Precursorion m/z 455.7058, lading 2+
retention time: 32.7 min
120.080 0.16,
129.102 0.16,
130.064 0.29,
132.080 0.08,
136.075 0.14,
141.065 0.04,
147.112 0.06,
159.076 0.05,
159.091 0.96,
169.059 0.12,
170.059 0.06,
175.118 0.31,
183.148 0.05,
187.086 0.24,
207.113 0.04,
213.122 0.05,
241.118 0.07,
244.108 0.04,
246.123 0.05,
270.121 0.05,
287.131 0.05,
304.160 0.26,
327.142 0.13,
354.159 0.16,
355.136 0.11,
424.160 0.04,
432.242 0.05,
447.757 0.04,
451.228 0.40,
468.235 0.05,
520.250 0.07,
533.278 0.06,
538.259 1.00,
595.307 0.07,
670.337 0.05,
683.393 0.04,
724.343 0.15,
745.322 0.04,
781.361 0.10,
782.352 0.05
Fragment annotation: y4 538.259, imm W 159.091, y3 451.228, y1 175.118, y2 304.160, imm F 120.080, y5-NH3^2 354.159, y5 724.343, b2-H2O 169.059, b3-H2O 355.136, y6 781.361, y4-H2O 520.250, y2-NH3 287.131, a2 159.076, internal-GW 244.108
Candidates, best first:
* EGWSFER [0.99]
Calculated monoisotopic mass: 909.3981 Da | Share of listed intensity explained: 66% | Backbone bonds with an ion: 6 of 6 | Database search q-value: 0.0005 | Species: Caenorhabditis elegans | Stretches of unproven order: none

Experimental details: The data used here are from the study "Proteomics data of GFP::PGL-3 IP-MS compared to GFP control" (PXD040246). Organism(s): Caenorhabditis elegans. Conditions of this sample: material: embryos; treatment: heat stress (26 °C); extract: GFP-Trap immunoprecipitation. The sample was digested using trypsin. The mass spectrometer used was Orbitrap Exploris 480, with HCD as the fragmentation method.